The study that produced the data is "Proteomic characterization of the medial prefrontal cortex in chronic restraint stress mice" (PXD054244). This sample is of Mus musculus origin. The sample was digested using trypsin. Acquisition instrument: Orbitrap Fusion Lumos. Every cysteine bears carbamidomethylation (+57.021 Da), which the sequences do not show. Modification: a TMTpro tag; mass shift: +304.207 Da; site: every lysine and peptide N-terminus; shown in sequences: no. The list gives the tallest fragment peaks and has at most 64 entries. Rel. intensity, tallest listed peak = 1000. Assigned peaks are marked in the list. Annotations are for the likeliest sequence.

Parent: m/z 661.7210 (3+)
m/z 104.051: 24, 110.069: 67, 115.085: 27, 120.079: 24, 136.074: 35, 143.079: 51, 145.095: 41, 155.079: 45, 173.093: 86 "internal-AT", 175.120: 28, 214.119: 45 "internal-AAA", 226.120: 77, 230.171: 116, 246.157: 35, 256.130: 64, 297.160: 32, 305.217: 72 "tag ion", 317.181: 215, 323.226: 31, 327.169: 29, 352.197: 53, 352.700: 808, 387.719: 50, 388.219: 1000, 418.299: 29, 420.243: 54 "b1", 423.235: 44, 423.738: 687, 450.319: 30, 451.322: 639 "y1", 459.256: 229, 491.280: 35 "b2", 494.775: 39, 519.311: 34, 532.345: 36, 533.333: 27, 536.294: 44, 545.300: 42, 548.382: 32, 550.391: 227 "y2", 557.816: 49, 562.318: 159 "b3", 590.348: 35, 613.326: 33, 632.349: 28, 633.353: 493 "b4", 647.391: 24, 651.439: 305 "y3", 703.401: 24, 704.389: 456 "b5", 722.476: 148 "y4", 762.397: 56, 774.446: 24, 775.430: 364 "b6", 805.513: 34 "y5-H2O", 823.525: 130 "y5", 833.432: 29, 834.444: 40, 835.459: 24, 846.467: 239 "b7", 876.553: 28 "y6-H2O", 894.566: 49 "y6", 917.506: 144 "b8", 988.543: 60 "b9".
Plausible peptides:
#1 DAAAAAAAATATATVK	99%
Molecular formula: C73[13C]14H149N19[15N]4O28
Calculated mass: 1982.1293 Da
Precursor error: +6.0 ppm
Intensity explained: 46%
From protein: OTU domain-containing protein 7A (Otud7a, Q8R554)
Taxon: Mus musculus
Precursor neutral mass: 1982.141 Da
Residues the ladder does not order: none